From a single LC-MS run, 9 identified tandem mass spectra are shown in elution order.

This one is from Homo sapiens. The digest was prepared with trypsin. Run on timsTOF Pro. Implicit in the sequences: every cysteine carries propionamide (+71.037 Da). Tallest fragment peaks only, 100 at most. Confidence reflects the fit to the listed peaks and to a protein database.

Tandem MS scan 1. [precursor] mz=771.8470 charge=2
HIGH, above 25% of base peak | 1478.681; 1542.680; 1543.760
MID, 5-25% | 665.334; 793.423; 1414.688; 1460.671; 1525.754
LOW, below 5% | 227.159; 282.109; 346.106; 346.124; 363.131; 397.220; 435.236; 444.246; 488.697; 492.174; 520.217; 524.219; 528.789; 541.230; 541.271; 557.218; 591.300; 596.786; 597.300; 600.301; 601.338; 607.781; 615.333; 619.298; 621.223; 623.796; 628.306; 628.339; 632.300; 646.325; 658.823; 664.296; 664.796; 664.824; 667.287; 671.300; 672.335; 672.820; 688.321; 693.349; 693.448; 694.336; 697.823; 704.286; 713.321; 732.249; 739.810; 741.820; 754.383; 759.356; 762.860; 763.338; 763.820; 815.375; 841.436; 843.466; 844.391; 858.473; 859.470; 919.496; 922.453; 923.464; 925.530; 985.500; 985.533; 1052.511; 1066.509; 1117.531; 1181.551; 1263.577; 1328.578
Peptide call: SQM(ox)EEEKTEM(ox)IR (confidence 90%)
Modified residues: oxidation on M3 and oxidation on M10
Protein's organism: Homo sapiens
Explained peaks:
y3: 435.236
y5: 665.334
y6: 793.423
y6^2: 397.220
y7: 922.453
y10^2: 664.296
b3: 363.131
b4: 492.174
b5: 621.223
y10-CH4SO^2: 632.300
b3-NH3: 346.106
b5-CH4SO: 557.218
b6-H2O: 732.249
prec-NH3^2: 763.338
prec: 1542.680
y10^2 M+1: 664.796

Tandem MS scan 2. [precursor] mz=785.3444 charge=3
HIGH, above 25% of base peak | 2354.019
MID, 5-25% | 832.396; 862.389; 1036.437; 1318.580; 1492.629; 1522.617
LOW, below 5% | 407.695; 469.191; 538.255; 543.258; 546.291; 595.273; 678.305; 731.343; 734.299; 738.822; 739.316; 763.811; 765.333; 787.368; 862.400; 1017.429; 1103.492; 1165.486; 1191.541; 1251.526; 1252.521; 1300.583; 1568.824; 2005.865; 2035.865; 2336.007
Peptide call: RPYQEGTPCSQCPSGYHCK (confidence 90%)
Modified residues: only the fixed ones
Protein's organism: Homo sapiens
Explained peaks:
y5: 678.305
y6: 765.333
y7: 862.389
y8: 1036.437
y10: 1251.526
y12: 1522.617
b6: 731.343
b7: 832.396
b9: 1103.492
b11: 1318.580
b12: 1492.629
b17^2: 1017.429
b7-H2O^2: 407.695
b11-H2O: 1300.583
prec: 2354.019
y10 M+1: 1252.521

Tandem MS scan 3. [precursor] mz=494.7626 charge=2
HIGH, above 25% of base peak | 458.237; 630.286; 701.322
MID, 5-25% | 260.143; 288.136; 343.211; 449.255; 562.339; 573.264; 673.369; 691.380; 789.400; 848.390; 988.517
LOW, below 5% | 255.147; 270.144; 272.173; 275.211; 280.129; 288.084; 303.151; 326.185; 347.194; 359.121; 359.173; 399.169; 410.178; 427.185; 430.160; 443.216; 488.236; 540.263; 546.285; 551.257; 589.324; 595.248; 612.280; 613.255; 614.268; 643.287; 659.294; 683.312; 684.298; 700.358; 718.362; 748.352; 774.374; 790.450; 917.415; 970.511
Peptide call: (pyro)-QSVELCKK (confidence 90%)
Modified residues: cyclisation to pyroglutamate on the N-terminus
Explained peaks:
y2: 275.211
y3: 449.255
y4: 562.339
y5: 691.380
y6: 790.450
b4: 427.185
b5: 540.263
y5-H2O: 673.369
b3-H2O: 280.129
a3: 270.144
prec: 988.517

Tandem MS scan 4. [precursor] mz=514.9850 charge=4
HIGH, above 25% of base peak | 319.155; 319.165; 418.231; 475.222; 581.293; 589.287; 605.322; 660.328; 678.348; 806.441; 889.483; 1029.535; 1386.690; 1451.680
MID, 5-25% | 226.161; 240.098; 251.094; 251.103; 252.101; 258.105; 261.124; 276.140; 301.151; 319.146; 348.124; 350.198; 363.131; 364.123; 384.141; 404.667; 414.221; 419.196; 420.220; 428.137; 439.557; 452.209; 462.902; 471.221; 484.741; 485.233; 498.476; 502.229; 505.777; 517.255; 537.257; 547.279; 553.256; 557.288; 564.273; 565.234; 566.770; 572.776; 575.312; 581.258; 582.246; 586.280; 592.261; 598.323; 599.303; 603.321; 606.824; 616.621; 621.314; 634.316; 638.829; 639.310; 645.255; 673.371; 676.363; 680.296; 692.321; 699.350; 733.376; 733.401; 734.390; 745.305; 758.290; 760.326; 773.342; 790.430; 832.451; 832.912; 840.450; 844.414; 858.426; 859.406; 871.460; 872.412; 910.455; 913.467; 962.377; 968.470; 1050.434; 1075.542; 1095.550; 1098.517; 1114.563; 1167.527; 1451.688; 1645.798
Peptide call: EQADYCVSHM(ox)KPYVDGK (confidence 99%)
Modified residues: oxidation on M10
Protein's organism: Homo sapiens
Explained peaks:
y3: 319.165
y4: 418.231
y5: 581.293
y6: 678.348
y7: 806.441
y10^2: 589.287
y11^2: 638.829
b2: 258.105
y5-NH3: 564.273
y6-H2O: 660.328
y8-CH4SO: 889.483
y9-NH3^2: 537.257
y10-CH4SO^2: 557.288
y11-CH4SO^2: 606.824
y12-CH4SO: 1386.690
b2-H2O: 240.098
a3: 301.151
internal-PYVD: 475.222

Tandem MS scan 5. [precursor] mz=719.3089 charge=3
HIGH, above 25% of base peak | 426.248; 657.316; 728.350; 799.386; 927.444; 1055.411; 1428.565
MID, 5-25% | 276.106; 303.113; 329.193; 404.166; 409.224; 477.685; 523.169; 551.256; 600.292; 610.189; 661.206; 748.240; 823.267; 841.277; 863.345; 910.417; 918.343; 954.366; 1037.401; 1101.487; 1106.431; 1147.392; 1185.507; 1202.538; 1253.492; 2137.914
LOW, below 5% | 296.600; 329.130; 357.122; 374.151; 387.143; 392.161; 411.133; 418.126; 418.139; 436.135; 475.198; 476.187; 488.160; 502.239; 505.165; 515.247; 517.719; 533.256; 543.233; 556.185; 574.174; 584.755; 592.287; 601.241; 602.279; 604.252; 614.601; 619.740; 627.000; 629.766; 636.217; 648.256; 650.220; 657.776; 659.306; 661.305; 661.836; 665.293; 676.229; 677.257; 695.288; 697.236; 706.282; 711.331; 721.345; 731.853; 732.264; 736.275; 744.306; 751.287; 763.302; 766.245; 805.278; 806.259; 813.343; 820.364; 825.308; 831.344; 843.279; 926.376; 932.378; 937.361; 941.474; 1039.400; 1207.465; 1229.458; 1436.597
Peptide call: CSCSSSSGLTCQAAGCPPGR (confidence 99%)
Modified residues: only the fixed ones
Protein's organism: Homo sapiens
Explained peaks:
y3: 329.193
y4: 426.248
y5: 600.292
y6: 657.316
y7: 728.350
y8: 799.386
y9: 927.444
y10: 1101.487
y10^2: 551.256
y11: 1202.538
b3: 436.135
b4: 523.169
b5: 610.189
b6: 697.236
b8: 841.277
b9: 954.366
b10: 1055.411
b11: 1229.458
b13: 1428.565
y4-NH3: 409.224
y7-NH3: 711.331
y9-NH3: 910.417
y11-NH3: 1185.507
y14-H2O^2: 721.345
b3-H2O: 418.126
b7-H2O: 766.245
b8-H2O: 823.267
b10-H2O: 1037.401
a9: 926.376
internal-CQ: 303.113
internal-GCP: 329.130
internal-CQA: 374.151
internal-TCQA: 475.198

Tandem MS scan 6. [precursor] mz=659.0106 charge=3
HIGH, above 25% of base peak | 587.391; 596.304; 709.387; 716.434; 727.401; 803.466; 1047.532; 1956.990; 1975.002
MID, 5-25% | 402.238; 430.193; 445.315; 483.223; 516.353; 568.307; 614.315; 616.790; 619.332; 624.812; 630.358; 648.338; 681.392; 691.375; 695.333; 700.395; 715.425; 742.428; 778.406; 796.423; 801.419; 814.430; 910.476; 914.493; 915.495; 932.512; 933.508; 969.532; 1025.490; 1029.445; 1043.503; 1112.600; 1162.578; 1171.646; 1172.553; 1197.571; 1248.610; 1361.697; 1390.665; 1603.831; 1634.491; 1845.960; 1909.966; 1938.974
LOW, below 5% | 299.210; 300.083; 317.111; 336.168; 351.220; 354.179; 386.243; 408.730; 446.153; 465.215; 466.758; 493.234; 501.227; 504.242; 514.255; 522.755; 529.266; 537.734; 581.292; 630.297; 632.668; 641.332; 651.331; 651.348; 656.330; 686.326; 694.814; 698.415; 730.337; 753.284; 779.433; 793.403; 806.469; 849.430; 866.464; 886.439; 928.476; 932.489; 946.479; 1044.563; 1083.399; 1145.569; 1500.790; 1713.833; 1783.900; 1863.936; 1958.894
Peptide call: EGGKELLSNDESEAAGLKK (confidence 99%)
Modified residues: none
Protein's organism: Homo sapiens
Explained peaks:
y4: 445.315
y5: 516.353
y6: 587.391
y7: 716.434
y8: 803.466
y8^2: 402.238
y9: 932.512
y9^2: 466.758
y10: 1047.532
y11^2: 581.292
y12: 1248.610
y12^2: 624.812
y13: 1361.697
y15: 1603.831
y16^2: 866.464
y18: 1845.960
b5: 501.227
b6: 614.315
b7: 727.401
b8: 814.430
b9: 928.476
b10: 1043.503
b11: 1172.553
b12^2: 630.297
b13^2: 694.814
b14^2: 730.337
y7-H2O: 698.415
y9-H2O: 914.493
y9-NH3: 915.495
y15-H2O^2: 793.403
b4-H2O: 354.179
b5-H2O: 483.223
b6-H2O: 596.304
b7-H2O: 709.387
b8-H2O: 796.423
b9-H2O: 910.476
b10-H2O: 1025.490
prec: 1975.002
internal-GLK: 299.210
internal-SND: 317.111
internal-LSND: 430.193
internal-SNDE: 446.153

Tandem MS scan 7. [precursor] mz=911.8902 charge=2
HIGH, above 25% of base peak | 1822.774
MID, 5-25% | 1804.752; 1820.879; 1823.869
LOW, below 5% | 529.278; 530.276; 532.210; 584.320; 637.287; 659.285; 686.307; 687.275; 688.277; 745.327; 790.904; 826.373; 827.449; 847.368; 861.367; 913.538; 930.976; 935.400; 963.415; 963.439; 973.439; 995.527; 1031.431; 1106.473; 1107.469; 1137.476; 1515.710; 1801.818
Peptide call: (ac)-SFGSEHYLCSSSSYR (confidence 90%)
Modified residues: acetylation on the N-terminus
Protein's organism: Homo sapiens
Explained peaks:
y6: 686.307
y8: 973.439
y10^2: 637.287
y12^2: 745.327
y14^2: 847.368
b6: 687.275
b8: 963.415
b9: 1137.476
b5-H2O: 532.210
prec: 1822.774

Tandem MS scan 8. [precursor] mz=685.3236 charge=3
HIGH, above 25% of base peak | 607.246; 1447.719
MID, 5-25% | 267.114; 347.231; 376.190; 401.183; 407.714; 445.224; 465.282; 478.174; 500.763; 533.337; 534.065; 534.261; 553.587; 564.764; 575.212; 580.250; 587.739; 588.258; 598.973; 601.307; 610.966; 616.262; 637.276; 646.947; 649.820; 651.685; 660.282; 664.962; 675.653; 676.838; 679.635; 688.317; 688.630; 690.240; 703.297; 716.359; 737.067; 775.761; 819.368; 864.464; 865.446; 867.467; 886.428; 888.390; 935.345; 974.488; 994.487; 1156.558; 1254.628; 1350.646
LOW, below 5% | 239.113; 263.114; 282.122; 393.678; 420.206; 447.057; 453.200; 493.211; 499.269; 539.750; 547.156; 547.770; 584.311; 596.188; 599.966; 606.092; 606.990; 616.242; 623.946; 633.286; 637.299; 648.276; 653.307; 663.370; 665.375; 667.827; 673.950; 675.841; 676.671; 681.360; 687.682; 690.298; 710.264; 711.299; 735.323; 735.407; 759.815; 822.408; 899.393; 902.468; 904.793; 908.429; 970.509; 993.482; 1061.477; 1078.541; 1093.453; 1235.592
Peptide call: HEPENPPPYEEAMSVSLK (confidence 99%)
Modified residues: none
Protein's organism: Homo sapiens
Explained peaks:
y3: 347.231
y5: 533.337
y7: 735.407
y8: 864.464
y9: 993.482
y10: 1156.558
y12: 1350.646
y12^2: 675.841
y13: 1447.719
b2: 267.114
b4: 493.211
b5: 607.246
b7^2: 401.183
b9: 1061.477
b11^2: 660.282
y11-H2O: 1235.592
a2: 239.113
prec-NH3^3: 679.635
internal-PPYEE: 616.262
y9 M+1: 994.487

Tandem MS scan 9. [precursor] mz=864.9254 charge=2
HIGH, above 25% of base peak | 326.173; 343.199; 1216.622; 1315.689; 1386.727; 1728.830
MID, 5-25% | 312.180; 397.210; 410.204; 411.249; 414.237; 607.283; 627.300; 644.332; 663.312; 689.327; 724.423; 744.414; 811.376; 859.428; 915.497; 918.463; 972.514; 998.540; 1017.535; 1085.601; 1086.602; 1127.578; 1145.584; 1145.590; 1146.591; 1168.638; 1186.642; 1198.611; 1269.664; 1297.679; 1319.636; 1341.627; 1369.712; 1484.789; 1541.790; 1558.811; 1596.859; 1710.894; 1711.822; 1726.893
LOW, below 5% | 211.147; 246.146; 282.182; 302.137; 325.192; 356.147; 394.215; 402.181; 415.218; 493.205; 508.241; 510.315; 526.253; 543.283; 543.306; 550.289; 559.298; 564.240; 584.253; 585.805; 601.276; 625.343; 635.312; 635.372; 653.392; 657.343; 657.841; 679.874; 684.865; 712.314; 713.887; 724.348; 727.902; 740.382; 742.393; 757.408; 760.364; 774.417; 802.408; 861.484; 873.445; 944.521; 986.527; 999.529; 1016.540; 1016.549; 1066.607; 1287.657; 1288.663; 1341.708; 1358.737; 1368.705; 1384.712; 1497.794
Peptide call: (pyro)-QGLQCQVCSFVVHR (confidence 90%)
Modified residues: cyclisation to pyroglutamate on the N-terminus
Protein's organism: Homo sapiens
Explained peaks:
y2: 312.180
y3: 411.249
y4: 510.315
y6: 744.414
y7: 918.463
y8: 1017.535
y9: 1145.590
y10: 1319.636
y11^2: 724.348
b4: 410.204
b5: 584.253
b6: 712.314
b7: 811.376
y3-NH3: 394.215
y8-H2O: 999.529
y9-H2O: 1127.578
prec: 1728.830